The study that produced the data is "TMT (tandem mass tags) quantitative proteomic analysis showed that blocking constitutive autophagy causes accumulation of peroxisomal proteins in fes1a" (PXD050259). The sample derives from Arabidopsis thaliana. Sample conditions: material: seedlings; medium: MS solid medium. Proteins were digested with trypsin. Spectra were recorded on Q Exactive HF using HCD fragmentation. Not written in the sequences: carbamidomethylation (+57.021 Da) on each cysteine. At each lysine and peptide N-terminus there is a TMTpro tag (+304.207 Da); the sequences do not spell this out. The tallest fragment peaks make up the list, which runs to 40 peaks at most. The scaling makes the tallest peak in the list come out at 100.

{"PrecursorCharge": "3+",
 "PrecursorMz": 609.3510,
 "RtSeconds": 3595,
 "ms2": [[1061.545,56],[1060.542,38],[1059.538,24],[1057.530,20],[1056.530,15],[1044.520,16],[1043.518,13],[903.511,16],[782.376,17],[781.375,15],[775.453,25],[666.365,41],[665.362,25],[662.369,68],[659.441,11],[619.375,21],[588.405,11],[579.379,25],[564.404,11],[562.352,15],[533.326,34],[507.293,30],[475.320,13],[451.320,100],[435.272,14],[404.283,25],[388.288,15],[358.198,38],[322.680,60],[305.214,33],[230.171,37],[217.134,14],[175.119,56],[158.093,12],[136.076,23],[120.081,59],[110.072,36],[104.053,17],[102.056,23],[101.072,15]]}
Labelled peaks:
* 101.072 = Q immonium
* 102.056 = E immonium
* 104.053 = M immonium
* 305.214 = tag ion
* 404.283 = b1
* 451.320 = y1
* 533.326 = b2
* 562.352 = y2-NH3
* 579.379 = y2
* 662.369 = b3
* 775.453 = b4
* 903.511 = b5
Possible identities:
  VEELQMNVQK (confident, 99%)
Chemical formula: C67[13C]14H138N16[15N]4O24S
Theoretical neutral mass: 1825.0265 Da
Explained intensity: 35%
From protein: Small ribosomal subunit protein uS3c (rps3, P56798)
Protein positions: 92-101
Protein's organism: Arabidopsis thaliana
Measured neutral mass: 1825.031 Da
Stretches of unproven order: M6-V8